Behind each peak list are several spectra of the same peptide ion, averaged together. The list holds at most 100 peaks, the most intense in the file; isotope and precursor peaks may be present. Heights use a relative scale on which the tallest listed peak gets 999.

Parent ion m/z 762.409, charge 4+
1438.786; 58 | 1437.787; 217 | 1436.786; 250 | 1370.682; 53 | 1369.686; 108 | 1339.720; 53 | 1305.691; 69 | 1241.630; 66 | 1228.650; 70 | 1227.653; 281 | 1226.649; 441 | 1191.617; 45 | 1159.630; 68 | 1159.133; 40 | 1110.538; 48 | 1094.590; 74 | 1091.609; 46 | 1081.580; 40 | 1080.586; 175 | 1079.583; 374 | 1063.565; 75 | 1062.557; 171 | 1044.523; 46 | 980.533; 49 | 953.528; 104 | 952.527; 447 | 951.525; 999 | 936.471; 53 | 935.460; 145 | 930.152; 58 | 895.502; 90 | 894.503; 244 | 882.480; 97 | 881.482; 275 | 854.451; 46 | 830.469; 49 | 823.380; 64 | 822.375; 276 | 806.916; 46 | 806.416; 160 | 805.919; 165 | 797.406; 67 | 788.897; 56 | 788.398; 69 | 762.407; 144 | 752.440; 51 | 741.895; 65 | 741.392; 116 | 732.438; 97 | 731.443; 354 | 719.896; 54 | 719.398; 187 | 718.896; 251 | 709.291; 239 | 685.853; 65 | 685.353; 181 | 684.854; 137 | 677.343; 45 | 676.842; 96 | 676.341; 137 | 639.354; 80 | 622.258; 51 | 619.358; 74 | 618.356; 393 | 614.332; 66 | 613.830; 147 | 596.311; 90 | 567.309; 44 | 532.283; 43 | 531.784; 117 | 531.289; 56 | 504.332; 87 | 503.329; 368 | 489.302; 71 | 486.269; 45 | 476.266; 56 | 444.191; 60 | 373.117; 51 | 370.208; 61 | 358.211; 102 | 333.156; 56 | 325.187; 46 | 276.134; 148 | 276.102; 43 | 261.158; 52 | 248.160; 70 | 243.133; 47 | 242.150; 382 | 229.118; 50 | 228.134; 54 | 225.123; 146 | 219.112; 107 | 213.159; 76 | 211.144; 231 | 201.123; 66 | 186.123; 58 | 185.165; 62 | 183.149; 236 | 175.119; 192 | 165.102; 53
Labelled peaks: y1 +R = 175.119 | y4 +SLK = 503.329 | y5 +D = 618.356 | y6 +I = 731.443 | y7 +Y = 894.503 | y8 +G = 951.525 | y8^2 = 476.266 | y9 +Q = 1079.583 | y10 +F = 1226.649 | y10^2 = 613.830 | y12 +PI = 1436.786 | y12^2 = 718.896 | y20^2 = 1159.133 | b2 +LQ = 242.150 | b3 +Q = 370.208 | b9 = 1044.523 | b12^2 +PIN = 684.854 | b13^2 +L = 741.392 | b14^2 +E = 805.919 | b15^2 +P = 854.451 | y9-17 = 1062.557 | y9-18^2 = 531.289 | y9-17^2 = 531.784 | b2-17 = 225.123 | b9-64 = 980.533 | b12-17^2 = 676.341 | b14-17^2 = 797.406 | p^4 = 762.407 | PI-28 internal = 183.149 | SL internal = 201.123 | PI internal = 211.144 | IN internal = 228.134 | ID internal = 229.118 | LE internal = 243.133 | IF internal = 261.158 | QM[Oxidation] internal = 276.102 | FQ internal = 276.134 | PIN internal = 325.187 | FQG internal = 333.156 | PIF internal = 358.211 | PIFQ internal = 486.269 | PINLE internal = 567.309 | y4+i = 504.332 | y9-17^2+i = 532.283 | y10^2+i = 614.332 | y5+i = 619.358 | b12-17^2+i = 676.842 | b12-17^2+2i = 677.343 | b12^2+i = 685.353 | b12^2+2i = 685.853 | y12^2+i = 719.398 | y12^2+2i = 719.896 | y6+i = 732.438 | b13^2+i = 741.895 | b14^2+i = 806.416 | b14^2+2i = 806.916 | y7+i = 895.502 | y8+i = 952.527 | y8+2i = 953.528 | y9-17+i = 1063.565 | y9+i = 1080.586 | y9+2i = 1081.580 | y20^2+i = 1159.630 | y10+i = 1227.653 | y10+2i = 1228.650 | y12+i = 1437.787 | y12+2i = 1438.786
Putative IDs: {"LQQM[Oxidation]NVGTRPINLEPIFQGYIDSLKR": 0.99}
PTMs: oxidation on M4 | Molecular formula: C135H220N38O40S | Theoretical neutral mass: 3045.6070 Da | Explained intensity: 78% | Backbone bonds with an ion: 16 of 25 | Protein's organism: Homo sapiens

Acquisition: The sample comes from Homo sapiens. Fragmented using HCD.